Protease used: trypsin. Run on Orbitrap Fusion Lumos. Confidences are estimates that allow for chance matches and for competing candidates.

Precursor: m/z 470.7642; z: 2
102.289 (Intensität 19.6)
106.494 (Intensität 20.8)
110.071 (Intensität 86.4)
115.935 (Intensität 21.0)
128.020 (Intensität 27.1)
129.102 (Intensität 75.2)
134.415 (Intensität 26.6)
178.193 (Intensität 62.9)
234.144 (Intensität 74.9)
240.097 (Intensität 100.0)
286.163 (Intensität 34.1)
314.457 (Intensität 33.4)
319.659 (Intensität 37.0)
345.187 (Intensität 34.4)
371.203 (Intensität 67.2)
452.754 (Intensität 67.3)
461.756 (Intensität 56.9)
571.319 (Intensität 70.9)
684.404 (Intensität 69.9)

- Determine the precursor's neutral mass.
  A neutral mass of 939.514 Da follows from (m/z − 1.00728) × 2.

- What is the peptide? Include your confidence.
  1. QQLTVHSK (confidence 95%)

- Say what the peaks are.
  234.144: y2, 371.203: y3, 571.319: y5, 286.163: y5++, 684.404: y6, 129.102: y1-H2O, 240.097: b2-NH3, 345.187: b6-H2O++, 461.756: precursor-H2O++, 110.071: immonium H

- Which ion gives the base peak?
  Peak m/z 240.097 -> b2-NH3: the first 2 residues (QQ), charge 1+ after loss of ammonia.

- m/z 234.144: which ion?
  m/z 234.144 is due to y2, that is, the last 2 residues (SK), charge 1+.

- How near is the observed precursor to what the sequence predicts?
  That is an error of +0.1 ppm, since the calculated m/z is 470.7642.

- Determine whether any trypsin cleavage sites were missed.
  No.